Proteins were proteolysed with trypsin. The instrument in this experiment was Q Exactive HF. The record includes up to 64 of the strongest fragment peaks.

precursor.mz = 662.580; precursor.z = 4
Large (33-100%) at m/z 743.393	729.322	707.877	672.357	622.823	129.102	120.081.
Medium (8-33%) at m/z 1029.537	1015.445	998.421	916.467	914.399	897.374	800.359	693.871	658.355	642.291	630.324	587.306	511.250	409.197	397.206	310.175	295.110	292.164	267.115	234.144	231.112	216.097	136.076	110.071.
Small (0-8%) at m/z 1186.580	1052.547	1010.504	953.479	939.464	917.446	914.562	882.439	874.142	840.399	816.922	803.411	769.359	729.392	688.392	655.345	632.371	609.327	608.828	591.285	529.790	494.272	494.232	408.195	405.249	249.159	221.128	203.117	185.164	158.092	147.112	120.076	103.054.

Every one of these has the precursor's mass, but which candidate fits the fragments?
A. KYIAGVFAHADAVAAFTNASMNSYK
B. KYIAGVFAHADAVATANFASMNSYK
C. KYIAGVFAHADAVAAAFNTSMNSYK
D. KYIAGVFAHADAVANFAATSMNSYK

KYIAGVFAHADAVAAFTNASMNSYK (A). Counting the matched b and y ions gives 21 for A, 17 for B, 17 for C and 16 for D.

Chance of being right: 0.99
Peak annotations: {"y1 +K": 147.112, "y2 +Y": 310.175, "y3 +S": 397.206, "y4 +N": 511.250, "y5 +M": 642.291, "y6 +S": 729.322, "y7 +A": 800.359, "y8 +N": 914.399, "y9 +T": 1015.445, "y24 3+": 840.399, "b2 +KY": 292.164, "b3 +I": 405.249, "b6 +AGV": 632.371, "b9 2+ +FAH": 494.272, "b10 2+ +A": 529.790, "b11 2+ +D": 587.306, "b12 2+ +A": 622.823, "b13 2+ +V": 672.357, "b14 2+ +A": 707.877, "b15 2+ +A": 743.393, "b16 2+ +F": 816.922, "y1-H2O": 129.102, "y8-NH3": 897.374, "y9-NH3": 998.421, "internal-TN": 216.097, "imm H": 110.071, "imm F": 120.081, "imm Y": 136.076}